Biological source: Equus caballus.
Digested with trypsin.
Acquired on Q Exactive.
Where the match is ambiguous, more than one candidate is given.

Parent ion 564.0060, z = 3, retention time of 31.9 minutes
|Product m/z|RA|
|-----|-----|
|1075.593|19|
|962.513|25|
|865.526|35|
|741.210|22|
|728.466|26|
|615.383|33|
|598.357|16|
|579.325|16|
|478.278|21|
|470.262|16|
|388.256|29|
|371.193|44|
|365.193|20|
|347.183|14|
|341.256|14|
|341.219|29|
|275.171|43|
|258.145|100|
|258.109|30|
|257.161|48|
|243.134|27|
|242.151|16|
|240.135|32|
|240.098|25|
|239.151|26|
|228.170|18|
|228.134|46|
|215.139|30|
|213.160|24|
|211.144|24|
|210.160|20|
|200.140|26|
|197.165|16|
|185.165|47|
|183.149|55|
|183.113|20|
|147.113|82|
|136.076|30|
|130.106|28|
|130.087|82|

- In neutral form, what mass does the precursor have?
  1688.996 Da, obtained as 3 × (m/z − 1.00728).

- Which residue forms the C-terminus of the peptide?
  The residue is lysine (K).

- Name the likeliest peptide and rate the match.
  KVIEQVQHINLLQK
Estimated probability: 0.99

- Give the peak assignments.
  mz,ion
258.145,y2-NH3
147.113,y1
130.087,y1-NH3
257.161,y2-H2O
185.165,int(VI-CO)
228.134,int(QV)
371.193,int(IEQ)
275.171,y2
865.526,y7
615.383,y5
215.139,int(IE-CO)
258.109,int(EQ)
341.219,int(INL)
388.256,y3
243.134,int(IE)
200.140,int(QV-CO)
728.466,y6
240.098,int(EQ-H2O)
211.144,b2-NH3
213.160,int(VI)
478.278,int(VQHI)
210.160,b2-H2O
365.193,int(VQH)
228.170,b2
242.151,int(LQ)
470.262,int(VIEQ)
598.357,b5
341.256,b3

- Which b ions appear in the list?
  b2, b3 and b5.

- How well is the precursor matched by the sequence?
  The error is +1.4 ppm, given a calculated m/z of 564.0052.

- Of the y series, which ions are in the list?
  y1, y2, y3, y5, y6 and y7.

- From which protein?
  Fibrinogen alpha chain (FGA, A0A3Q2HTG2), residues 141 to 154.